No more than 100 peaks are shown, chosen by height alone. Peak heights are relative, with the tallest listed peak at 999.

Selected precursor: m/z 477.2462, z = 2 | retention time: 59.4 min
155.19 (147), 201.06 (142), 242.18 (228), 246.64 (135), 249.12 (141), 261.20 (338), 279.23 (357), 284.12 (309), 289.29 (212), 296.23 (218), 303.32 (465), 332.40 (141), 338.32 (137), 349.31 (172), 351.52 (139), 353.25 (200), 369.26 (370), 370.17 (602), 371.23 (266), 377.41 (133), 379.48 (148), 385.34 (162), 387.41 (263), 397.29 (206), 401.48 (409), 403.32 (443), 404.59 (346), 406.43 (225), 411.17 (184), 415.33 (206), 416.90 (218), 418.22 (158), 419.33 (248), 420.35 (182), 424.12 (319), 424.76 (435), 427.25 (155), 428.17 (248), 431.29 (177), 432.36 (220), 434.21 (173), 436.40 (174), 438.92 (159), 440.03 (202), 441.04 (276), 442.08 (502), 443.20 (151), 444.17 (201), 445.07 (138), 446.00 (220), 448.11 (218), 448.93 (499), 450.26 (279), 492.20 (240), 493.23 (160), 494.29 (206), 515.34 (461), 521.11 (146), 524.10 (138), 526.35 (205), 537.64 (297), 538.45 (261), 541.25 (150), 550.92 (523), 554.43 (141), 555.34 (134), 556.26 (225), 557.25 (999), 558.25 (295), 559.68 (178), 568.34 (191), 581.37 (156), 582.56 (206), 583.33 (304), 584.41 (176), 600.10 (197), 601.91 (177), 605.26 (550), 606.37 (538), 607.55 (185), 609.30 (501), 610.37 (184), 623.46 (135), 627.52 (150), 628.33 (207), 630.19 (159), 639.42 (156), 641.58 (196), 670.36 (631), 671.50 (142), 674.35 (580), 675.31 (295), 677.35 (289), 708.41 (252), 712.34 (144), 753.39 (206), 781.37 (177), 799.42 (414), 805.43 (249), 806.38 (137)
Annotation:
242.18  y2+
371.23  y3+
557.25  y4+
279.23  y4++
670.36  y5+
799.42  y6+
448.93  y7++
284.12  b3+
397.29  b4+
583.33  b5+
712.34  b6+
155.19  y1+ or b2+
781.37  b7-H2O+ or y6-H2O+
558.25  y4+ 13C
671.50  y5+ 13C
ID: GPELWESK[Label:13C(6)15N(2)], 99%
Elemental formula: C37[13C]6H64N8[15N]2O14
Error: +3.5 ppm
Bond coverage: 6 of 7
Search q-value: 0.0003
Taxon: Homo sapiens

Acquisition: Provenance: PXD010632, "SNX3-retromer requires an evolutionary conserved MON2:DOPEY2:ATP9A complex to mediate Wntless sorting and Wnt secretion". Sample from Homo sapiens. Sample details: strain: RPE-1; material: cell lysate; extract: GFP nanotrap immunoprecipitation; silac channels: GFP (light), GFP-SNX3 (medium), GFP-SNX12 (heavy). Digestion was done with trypsin. Setup: LTQ Orbitrap Velos, CID. MS2 resolution: low (0.5 m/z tolerance).